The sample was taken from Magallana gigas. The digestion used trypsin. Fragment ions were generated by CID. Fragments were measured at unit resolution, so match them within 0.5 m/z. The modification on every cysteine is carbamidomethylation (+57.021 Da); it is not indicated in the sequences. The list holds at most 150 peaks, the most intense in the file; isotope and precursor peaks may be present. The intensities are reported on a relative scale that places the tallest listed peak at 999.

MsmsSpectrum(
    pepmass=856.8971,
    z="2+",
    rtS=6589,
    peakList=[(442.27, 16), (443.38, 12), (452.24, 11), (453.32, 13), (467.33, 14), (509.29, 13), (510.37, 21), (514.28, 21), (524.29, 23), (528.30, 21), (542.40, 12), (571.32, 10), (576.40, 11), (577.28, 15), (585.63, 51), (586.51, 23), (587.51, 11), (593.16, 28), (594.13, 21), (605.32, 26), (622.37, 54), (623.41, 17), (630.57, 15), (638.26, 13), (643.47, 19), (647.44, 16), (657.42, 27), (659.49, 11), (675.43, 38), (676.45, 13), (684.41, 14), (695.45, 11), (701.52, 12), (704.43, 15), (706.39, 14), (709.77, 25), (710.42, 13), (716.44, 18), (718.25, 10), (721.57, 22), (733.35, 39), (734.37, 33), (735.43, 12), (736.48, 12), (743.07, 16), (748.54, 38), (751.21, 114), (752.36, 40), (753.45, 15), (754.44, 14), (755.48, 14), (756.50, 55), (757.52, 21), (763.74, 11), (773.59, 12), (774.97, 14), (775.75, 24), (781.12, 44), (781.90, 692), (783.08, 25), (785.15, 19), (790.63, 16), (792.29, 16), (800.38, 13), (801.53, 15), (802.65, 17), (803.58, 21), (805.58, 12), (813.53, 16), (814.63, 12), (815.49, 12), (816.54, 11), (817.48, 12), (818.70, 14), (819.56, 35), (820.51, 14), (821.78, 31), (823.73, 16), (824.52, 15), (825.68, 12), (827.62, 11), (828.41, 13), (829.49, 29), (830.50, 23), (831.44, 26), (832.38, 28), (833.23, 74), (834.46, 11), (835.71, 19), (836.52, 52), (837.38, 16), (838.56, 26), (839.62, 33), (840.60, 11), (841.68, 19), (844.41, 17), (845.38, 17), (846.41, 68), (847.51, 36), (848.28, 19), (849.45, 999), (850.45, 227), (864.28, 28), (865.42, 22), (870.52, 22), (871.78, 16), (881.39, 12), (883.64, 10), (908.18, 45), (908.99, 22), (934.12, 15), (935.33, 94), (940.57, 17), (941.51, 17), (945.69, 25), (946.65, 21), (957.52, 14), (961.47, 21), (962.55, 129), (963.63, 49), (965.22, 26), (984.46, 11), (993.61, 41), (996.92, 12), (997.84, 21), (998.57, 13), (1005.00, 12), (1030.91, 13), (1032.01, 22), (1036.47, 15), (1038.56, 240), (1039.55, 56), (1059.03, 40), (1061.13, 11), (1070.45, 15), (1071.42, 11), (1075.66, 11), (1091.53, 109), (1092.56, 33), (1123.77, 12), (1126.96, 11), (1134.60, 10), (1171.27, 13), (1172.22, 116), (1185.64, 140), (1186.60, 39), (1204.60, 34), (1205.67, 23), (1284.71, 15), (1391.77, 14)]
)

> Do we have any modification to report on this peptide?
No reportable modification.

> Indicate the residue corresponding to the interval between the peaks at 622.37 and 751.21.
The step is 128.84; glutamate (E) has residue mass 129.04 and matches it.

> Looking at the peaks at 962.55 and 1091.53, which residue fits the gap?
The difference is 128.98, which corresponds to glutamate (E), residue mass 129.04.

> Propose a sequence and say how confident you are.
1. GCYQLEIPGGNAMFR, 0.99

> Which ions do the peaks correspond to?
- y4, 524.29
- y8, 849.45
- y9, 962.55
- y10, 1091.53
- y11, 1204.60
- b5, 622.37
- b6, 751.21
- b8, 961.47
- y8-H2O, 831.44
- y8-NH3, 832.38
- b5-NH3, 605.32
- b6-H2O, 733.35
- b7-H2O, 846.41
- b5 isotope, 623.41
- y8 isotope, 850.45
- y9 isotope, 963.63
- y10 isotope, 1092.56
- y11 isotope, 1205.67